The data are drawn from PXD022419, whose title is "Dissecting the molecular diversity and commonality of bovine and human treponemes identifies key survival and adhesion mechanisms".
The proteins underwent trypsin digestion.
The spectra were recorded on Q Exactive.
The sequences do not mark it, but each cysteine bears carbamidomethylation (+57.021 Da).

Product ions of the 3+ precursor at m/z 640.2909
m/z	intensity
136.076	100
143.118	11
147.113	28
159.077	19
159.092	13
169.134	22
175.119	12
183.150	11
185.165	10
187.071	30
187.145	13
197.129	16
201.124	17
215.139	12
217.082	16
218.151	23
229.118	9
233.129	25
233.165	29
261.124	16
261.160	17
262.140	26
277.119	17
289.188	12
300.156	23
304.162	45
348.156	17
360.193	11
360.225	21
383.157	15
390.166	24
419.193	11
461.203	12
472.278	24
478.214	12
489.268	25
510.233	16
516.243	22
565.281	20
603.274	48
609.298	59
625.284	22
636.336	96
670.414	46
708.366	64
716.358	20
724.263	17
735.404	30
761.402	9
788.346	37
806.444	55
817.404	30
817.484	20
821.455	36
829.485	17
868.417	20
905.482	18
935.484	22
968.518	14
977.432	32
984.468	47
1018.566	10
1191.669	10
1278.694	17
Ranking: {"EGVDCYPYEAVFEAAAK": "confident"}
Chemical formula: C86H123N19O29S; Calculated mass: 1917.8455 Da; Matched intensity: 37%; Bonds covered: 11 of 16; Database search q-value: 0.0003; Protein match: Aminopeptidase P family protein (FUT82_13130, A0A0B7GR24); Position in protein: 243-259; Precursor neutral mass: 1917.851 Da
What each peak is:
immonium Y 136.076
y(1)+ 147.113
a(2)+ 159.077
b(2)+ 187.071
y(2)-NH3+ 201.124
y(2)+ 218.151
y(3)+ 289.188
internal-EAV 300.156
internal-FEA 348.156
y(4)+ 360.225
b(4)-H2O+ 383.157
internal-PYE 390.166
internal-FEAA 419.193
internal-PYEA 461.203
y(5)+ 489.268
y(6)+ 636.336
b(6)+ 724.263
y(7)+ 735.404
y(8)+ 806.444
y(9)+ 935.484
Probable co-eluting peptide: AHDSVVVLLPVYFTDDK, charge 3, m/z 640.00; its peaks: y(2)+ 262.140, y(4)+ 478.214, b(5)+ 510.233, b(6)+ 609.298, y(5)+ 625.284, b(7)+ 708.366, y(6)+ 788.346, b(8)+ 821.455, y(8)+ 984.468